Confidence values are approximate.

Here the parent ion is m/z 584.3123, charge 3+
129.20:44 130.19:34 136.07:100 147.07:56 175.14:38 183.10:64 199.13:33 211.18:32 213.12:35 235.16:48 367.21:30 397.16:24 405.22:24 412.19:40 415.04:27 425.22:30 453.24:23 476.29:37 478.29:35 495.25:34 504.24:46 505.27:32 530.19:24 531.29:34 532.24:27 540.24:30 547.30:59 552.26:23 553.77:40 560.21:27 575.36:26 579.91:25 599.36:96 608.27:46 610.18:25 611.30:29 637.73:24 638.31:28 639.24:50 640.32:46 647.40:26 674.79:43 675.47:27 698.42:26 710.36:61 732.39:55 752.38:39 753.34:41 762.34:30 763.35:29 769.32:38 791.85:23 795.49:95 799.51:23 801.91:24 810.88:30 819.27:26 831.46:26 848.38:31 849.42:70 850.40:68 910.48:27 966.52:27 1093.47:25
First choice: LNTESIKDEIIQGYK
Est. probability: 99%
Elemental formula: C77H127N19O27
Theoretical neutral mass: 1749.9149 Da
Organism: Trichodesmium erythraeum
Precursor neutral mass: 1749.915 Da
Order not shown by the fragments: T3-E4, S5-I6, K7-I10, G13-Y14
Assigned peaks:
129.20 44 ?
130.19 34 ?
136.07 100 Imm-Y
147.07 56 y1
175.14 38 ?
183.10 64 ?
199.13 33 ?
211.18 32 ?
213.12 35 ?
235.16 48 ?
367.21 30 y3
397.16 24 ?
405.22 24 ?
412.19 40 ?
415.04 27 ?
425.22 30 ?
453.24 23 ?
476.29 37 ?
478.29 35 ?
495.25 34 y4
504.24 46 ?
505.27 32 ?
530.19 24 ?
531.29 34 ?
532.24 27 ?
540.24 30 ?
547.30 59 y9++
552.26 23 ?
553.77 40 ?
560.21 27 ?
575.36 26 ?
579.91 25 ?
599.36 96 ?
608.27 46 y5
610.18 25 ?
611.30 29 ?
637.73 24 ?
638.31 28 y11-H2O++
639.24 50 ?
640.32 46 ?
647.40 26 y11++
674.79 43 ?
675.47 27 ?
698.42 26 ?
710.36 61 ?
732.39 55 ?
752.38 39 ?
753.34 41 ?
762.34 30 y13++
763.35 29 ?
769.32 38 ?
791.85 23 ?
795.49 95 ?
799.51 23 ?
801.91 24 ?
810.88 30 ?
819.27 26 y14++
831.46 26 ?
848.38 31 ?
849.42 70 ?
850.40 68 ?
910.48 27 ?
966.52 27 ?
1093.47 25 y9

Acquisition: The sample was sourced from Trichodesmium erythraeum IMS101. Sample conditions: strain: IMS101. Digestion was done with trypsin. Acquisition was done on Orbitrap Fusion. Expect fragment mass errors of up to 0.5 m/z.